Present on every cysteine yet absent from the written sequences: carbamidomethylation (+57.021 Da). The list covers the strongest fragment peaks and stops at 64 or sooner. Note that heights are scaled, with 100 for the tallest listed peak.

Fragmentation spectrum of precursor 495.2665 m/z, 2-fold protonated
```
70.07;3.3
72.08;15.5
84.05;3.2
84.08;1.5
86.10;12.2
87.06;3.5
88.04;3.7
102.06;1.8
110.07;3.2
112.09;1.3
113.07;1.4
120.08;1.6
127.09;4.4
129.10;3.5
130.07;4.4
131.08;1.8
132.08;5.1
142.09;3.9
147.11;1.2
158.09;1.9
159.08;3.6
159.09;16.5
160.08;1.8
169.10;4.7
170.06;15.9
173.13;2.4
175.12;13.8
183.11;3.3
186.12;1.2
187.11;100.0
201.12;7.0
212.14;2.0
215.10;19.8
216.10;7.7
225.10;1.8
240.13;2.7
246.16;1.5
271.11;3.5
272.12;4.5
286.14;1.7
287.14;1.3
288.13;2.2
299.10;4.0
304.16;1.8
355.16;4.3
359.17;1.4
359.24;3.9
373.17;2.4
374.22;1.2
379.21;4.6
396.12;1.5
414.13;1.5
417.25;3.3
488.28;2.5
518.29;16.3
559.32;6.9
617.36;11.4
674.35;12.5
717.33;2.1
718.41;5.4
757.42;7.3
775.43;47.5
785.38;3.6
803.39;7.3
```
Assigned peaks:
mz,ion
175.12,y1 +R
304.16,y2 +E
417.25,y3 +L
518.29,y4 +T
617.36,y5 +V
718.41,y6 +T
775.43,y7 +G
215.10,b2 +DV
272.12,b3 +G
373.17,b4 +T
158.09,y1-NH3
287.14,y2-NH3
757.42,y7-H2O
379.21,y7-H2O^2
355.16,b4-H2O
88.04,a1
187.11,a2
131.08,int GT-CO
159.08,int GT
173.13,int TV-CO
183.11,int TV-H2O
201.12,int TV
72.08,imm(V)
84.05,imm(E-H2O)
86.10,imm(L/I)
102.06,imm(E)
112.09,imm(R-NH3)
Best match: DVGTVTLER [very high]
Mods: none
Elemental formula: C41H72N12O16
Intensity explained: 67%
Cleavages seen: 7 of 8
From protein: Calcium-binding protein (Pden_0797, A1B065)
Position in protein: 287-295
Taxon: Paracoccus denitrificans
Observed mass: 988.518 Da
Order not fixed by the main ion series: D1-V2
Probable co-eluting peptide: WEDAELAR (2+), giving y2 246.16, y3 359.24, y4 488.28, y5 559.32, y6 674.35, y7 803.39

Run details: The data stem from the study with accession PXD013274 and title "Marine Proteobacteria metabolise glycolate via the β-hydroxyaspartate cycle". Sample: Paracoccus denitrificans PD1222. Conditions of this sample: strain: PD1222; material: cells; time: mid-exponential phase; extract: SDS lysate, tryptic peptides (SP3). The protein sample was treated with trypsin for digestion. Note that the instrument was Q Exactive.